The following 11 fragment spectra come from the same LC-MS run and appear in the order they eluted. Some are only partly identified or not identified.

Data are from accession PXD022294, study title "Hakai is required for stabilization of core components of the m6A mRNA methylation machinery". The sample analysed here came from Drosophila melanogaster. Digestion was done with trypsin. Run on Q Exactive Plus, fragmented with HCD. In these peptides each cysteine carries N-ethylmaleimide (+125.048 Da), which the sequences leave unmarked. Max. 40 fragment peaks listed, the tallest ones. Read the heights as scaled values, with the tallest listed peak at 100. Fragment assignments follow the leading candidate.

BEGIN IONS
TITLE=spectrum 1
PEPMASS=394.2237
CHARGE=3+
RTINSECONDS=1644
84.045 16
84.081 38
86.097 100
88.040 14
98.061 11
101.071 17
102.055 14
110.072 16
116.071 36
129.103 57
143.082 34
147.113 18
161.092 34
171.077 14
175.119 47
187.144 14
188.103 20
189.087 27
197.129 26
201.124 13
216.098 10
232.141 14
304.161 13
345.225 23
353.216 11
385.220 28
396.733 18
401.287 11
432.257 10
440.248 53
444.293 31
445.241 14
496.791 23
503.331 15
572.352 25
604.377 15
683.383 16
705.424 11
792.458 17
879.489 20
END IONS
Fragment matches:
147.113 → y(1) +K
503.331 → y(4) +TVR
604.377 → y(5) +T
705.424 → y(6) +T
353.216 → y(6)^2
792.458 → y(7) +S
396.733 → y(7)^2
879.489 → y(8) +S
440.248 → y(8)^2
496.791 → y(9)^2 +I
189.087 → b(2) +ST
129.103 → y(1)-18
171.077 → b(2)-18
161.092 → a(2)
84.081 → immonium K-17
86.097 → immonium L/I
Assignment: STISSTTTVRK (very strong)
Intensity explained: 50% | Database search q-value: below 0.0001

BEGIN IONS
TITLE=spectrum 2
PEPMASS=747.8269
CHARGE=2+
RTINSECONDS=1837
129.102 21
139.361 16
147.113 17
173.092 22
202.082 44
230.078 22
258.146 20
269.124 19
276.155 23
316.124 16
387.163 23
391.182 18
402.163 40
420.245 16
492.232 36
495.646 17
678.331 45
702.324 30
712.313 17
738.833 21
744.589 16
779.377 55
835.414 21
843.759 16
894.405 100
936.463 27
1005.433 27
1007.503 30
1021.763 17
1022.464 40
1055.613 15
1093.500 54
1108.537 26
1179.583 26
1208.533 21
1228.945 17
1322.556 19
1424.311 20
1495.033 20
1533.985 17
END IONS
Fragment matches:
147.113 → y(1) +K
276.155 → y(2) +E
391.182 → y(3) +D
492.232 → y(4) +T
678.331 → y(6) +SV
779.377 → y(7) +T
894.405 → y(8) +D
1022.464 → y(9) +Q
1093.500 → y(10) +A
1208.533 → y(11) +D
712.313 → y(13)^2 +TN
173.092 → b(2) +AT
402.163 → b(4) +ND
129.102 → y(1)-18
258.146 → y(2)-18
1005.433 → y(9)-17
269.124 → b(3)-18
738.833 → precursor-18^2
202.082 → int ND-28
230.078 → int ND
Assignment: ATNDAQDTSVTDEK (strong)
Intensity explained: 62% | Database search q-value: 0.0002

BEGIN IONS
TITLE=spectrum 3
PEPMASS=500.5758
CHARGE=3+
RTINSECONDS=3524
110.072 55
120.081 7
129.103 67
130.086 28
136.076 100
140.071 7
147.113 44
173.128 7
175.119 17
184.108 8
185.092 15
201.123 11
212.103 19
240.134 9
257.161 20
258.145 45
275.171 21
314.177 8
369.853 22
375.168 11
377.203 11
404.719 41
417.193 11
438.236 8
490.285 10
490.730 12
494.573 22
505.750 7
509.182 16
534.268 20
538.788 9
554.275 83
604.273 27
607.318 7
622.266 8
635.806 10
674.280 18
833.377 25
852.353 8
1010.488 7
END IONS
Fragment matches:
147.113 → y(1) +K
275.171 → y(2) +Q
404.719 → y(6)^2
1010.488 → y(8) +SD
505.750 → y(8)^2
554.275 → y(9)^2 +P
369.853 → y(9)^3
635.806 → y(10)^2 +Y
129.103 → y(1)-18
130.086 → y(1)-17
257.161 → y(2)-18
258.145 → y(2)-17
212.103 → b(2)-18
375.168 → b(3)-18
674.280 → b(6)-18
604.273 → b(10)-18^2
494.573 → precursor-18^3
185.092 → int PS
534.268 → int DYRV
136.076 → immonium Y
Assignment: QTYPSDYRVDQK (very strong)
Intensity explained: 71% | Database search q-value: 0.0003

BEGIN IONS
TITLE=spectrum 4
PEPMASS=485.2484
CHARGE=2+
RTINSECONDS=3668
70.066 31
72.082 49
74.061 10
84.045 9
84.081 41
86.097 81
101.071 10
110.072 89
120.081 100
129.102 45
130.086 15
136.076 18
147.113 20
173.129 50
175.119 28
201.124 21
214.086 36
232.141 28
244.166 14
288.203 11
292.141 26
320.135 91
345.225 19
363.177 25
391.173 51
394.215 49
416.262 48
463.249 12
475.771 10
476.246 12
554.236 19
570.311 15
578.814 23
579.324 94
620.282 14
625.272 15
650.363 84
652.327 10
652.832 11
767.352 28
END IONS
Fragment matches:
175.119 → y(1) +R
232.141 → y(2) +G
345.225 → y(3) +I
416.262 → y(4) +A
579.324 → y(5) +Y
650.363 → y(6) +A
394.215 → y(7)^2 +H
320.135 → b(3) +[Gln->pyro-Glu]-QAH
391.173 → b(4) +A
554.236 → b(5) +Y
625.272 → b(6) +A
84.045 → a(1)
292.141 → a(3)
363.177 → a(4)
476.246 → precursor-18^2
86.097 → immonium L/I
101.071 → immonium Q
110.072 → immonium H
136.076 → immonium Y
Assignment: [Gln->pyro-Glu]-QAHAYAIGR (very strong)
Intensity explained: 58% | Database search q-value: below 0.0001

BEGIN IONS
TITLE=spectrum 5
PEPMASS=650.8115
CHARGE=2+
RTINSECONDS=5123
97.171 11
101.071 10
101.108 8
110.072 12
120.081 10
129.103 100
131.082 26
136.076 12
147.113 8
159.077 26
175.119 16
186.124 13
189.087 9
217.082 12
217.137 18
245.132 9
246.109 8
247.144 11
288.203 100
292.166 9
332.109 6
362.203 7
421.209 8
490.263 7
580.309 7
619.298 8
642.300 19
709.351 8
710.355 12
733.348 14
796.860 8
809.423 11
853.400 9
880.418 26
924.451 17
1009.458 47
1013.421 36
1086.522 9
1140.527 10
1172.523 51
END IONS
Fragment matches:
175.119 → y(1) +R
288.203 → y(2) +L
490.263 → y(4) +SD
733.348 → y(6) +NE
880.418 → y(7) +F
1009.458 → y(8) +E
1172.523 → y(9) +Y
292.166 → b(2) +KY
421.209 → b(3) +E
1013.421 → b(8)
101.108 → a(1)
642.300 → precursor-17^2
189.087 → int ES-28
217.082 → int ES
332.109 → int ESD
120.081 → immonium F
136.076 → immonium Y
Assignment: KYEFNESDLR (very strong)
Intensity explained: 52% | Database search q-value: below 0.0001

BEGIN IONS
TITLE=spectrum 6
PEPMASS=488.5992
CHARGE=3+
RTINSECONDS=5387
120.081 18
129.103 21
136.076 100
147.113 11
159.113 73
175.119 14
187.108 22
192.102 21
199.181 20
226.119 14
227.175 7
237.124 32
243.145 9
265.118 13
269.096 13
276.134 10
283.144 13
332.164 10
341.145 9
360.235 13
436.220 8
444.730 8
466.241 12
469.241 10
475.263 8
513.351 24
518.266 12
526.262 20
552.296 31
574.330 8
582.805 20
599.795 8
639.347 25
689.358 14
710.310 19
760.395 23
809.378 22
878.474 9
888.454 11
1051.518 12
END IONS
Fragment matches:
175.119 → y(1) +R
466.241 → y(3) +YQ
710.310 → y(5) +ED
809.378 → y(6) +V
469.241 → y(7)^2 +K
1051.518 → y(8) +N
526.262 → y(8)^2
582.805 → y(9)^2 +I
639.347 → y(10)^2 +I
187.108 → b(2) +SV
159.113 → a(2)
199.181 → int II-28
227.175 → int II
243.145 → int NK
136.076 → immonium Y
Assignment: SVIINKVEDYQR (very strong)
Intensity explained: 52% | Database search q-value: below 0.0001
Apparently also in the isolation window: YTYFQADVDGKR [z=3] - b(2) 265.118, y(3) 360.235, y(4) 475.263, y(5) 574.330, y(6) 689.358, y(7) 760.395, y(8) 888.454

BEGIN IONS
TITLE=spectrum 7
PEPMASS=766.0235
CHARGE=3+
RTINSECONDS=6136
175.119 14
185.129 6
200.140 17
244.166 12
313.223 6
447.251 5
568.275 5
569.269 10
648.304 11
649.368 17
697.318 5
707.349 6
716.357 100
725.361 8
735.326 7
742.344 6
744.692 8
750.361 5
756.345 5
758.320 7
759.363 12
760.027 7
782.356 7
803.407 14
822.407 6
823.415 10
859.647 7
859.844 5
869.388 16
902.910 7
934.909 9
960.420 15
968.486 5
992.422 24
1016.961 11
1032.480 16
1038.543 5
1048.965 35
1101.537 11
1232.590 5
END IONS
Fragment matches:
175.119 → y(1) +R
649.368 → y(5)
782.356 → y(12)^2
869.388 → y(14)^2 +SS
934.909 → y(15)^2 +M
992.422 → y(16)^2 +D
1048.965 → y(17)^2 +I
742.344 → y(18)^3 +K
200.140 → b(2) +AK
313.223 → b(3) +I
750.361 → y(12)-64^2
902.910 → y(15)-64^2
960.420 → y(16)-64^2
1016.961 → y(17)-64^2
758.320 → b(13)-17^2
744.692 → precursor-64^3
Assignment: AKIDMSSPNGCM[Oxidation]RDPTIYR (strong)
Intensity explained: 42% | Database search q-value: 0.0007

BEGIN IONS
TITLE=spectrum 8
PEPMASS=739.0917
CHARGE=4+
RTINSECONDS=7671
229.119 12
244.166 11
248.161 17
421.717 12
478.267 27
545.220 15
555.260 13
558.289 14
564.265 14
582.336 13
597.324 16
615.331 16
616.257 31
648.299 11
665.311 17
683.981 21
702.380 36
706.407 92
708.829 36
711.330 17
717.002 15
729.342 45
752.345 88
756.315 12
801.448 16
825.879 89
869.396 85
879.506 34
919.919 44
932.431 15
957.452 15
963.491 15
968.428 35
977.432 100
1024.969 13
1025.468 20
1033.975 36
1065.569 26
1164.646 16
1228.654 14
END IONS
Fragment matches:
478.267 → y(4)
615.331 → y(5) +H
665.311 → y(12)^2
708.829 → y(13)^2 +S
752.345 → y(14)^2 +S
825.879 → y(15)^2 +F
869.396 → y(16)^2 +S
919.919 → y(17)^2 +T
977.432 → y(18)^2 +D
1033.975 → y(19)^2 +L
932.431 → y(27)^3
968.428 → y(18)-18^2
1024.969 → y(19)-18^2
1025.468 → y(19)-17^2
756.315 → b(9)-18
229.119 → int LD
545.220 → int PTSSGD
Assignment: GTPTSSGDALLDTSFSSAGDAERDHPAYK (strong)
Intensity explained: 56% | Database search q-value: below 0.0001

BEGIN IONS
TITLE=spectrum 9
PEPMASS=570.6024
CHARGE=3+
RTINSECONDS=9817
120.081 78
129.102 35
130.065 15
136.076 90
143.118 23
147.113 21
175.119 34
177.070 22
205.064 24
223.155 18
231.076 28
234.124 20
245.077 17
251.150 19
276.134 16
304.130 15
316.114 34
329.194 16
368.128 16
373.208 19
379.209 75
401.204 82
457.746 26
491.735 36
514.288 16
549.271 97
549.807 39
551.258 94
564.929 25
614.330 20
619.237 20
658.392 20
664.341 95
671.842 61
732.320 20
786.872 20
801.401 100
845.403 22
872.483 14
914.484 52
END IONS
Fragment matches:
175.119 → y(1) +R
379.209 → y(3) +FG
551.258 → y(5) +GD
276.134 → y(5)^2
664.341 → y(6) +L
801.401 → y(7) +H
401.204 → y(7)^2
914.484 → y(8) +I
457.746 → y(8)^2
514.288 → y(9)^2 +I
549.807 → y(10)^2 +A
614.330 → y(11)^2 +E
671.842 → y(12)^2 +D
205.064 → b(2) +M[Oxidation]G
368.128 → b(3) +Y
304.130 → b(3)-64
619.237 → b(6)-64
732.320 → b(7)-64
845.403 → b(8)-64
177.070 → a(2)
549.271 → precursor-64^3
564.929 → precursor-17^3
223.155 → int IH-28
245.077 → int DE
251.150 → int IH
316.114 → int DEA
120.081 → immonium F
136.076 → immonium Y
Assignment: M[Oxidation]GYDEAIIHLGDFGR (very strong)
Intensity explained: 82% | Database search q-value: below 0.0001

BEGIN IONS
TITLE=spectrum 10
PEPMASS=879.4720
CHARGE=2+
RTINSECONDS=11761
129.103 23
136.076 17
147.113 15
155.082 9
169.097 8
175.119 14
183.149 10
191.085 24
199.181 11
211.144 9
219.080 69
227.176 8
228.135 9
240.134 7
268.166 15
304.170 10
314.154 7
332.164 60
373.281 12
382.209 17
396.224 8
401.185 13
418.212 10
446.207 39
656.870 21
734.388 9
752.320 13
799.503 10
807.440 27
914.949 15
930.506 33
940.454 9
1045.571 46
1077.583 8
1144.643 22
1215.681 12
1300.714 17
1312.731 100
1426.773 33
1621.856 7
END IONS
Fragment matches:
147.113 → y(1) +K
373.281 → y(3) +LL
799.503 → y(8)
1045.571 → y(10) +DM
1144.643 → y(11) +V
1215.681 → y(12) +A
1312.731 → y(13) +P
656.870 → y(13)^2
1426.773 → y(14) +N
219.080 → b(2) +M[Oxidation]A
332.164 → b(3) +L
446.207 → b(4) +N
129.103 → y(1)-18
155.082 → b(2)-64
268.166 → b(3)-64
314.154 → b(3)-18
382.209 → b(4)-64
191.085 → a(2)
304.170 → a(3)
418.212 → a(4)
169.097 → int PA
199.181 → int LL-28
227.176 → int LL
228.135 → int LN
396.224 → int ALNP
Assignment: M[Oxidation]ALNPAVDMANAAVLLK (very strong)
Intensity explained: 74% | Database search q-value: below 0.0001

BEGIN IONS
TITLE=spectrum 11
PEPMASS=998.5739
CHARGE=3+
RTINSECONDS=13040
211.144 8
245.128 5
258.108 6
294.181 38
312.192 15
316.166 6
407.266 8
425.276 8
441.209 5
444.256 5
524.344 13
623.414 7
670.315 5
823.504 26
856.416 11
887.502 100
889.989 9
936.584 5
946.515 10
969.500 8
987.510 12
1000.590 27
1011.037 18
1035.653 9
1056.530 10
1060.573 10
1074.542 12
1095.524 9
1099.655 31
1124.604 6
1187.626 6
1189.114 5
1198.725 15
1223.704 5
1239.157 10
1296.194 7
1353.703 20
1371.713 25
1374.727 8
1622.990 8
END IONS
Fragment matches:
887.502 → y(8)
444.256 → y(8)^2
1000.590 → y(9) +L
1099.655 → y(10) +V
1198.725 → y(11) +V
1622.990 → y(15)
987.510 → b(11)
1074.542 → b(12) +S
1371.713 → b(15) +PSI
823.504 → y(8)-64
936.584 → y(9)-64
1035.653 → y(10)-64
441.209 → b(5)-18
670.315 → b(8)-18
856.416 → b(10)-18
969.500 → b(11)-18
1056.530 → b(12)-18
1353.703 → b(15)-18
211.144 → int IP
294.181 → int PLT-18
312.192 → int PLT
425.276 → int IPLT
524.344 → int PLTLV
623.414 → int PLTLVV
Assignment: NGSTVAGTSVLSPSIPLTLVVLPALM[Oxidation]IAQK (weak)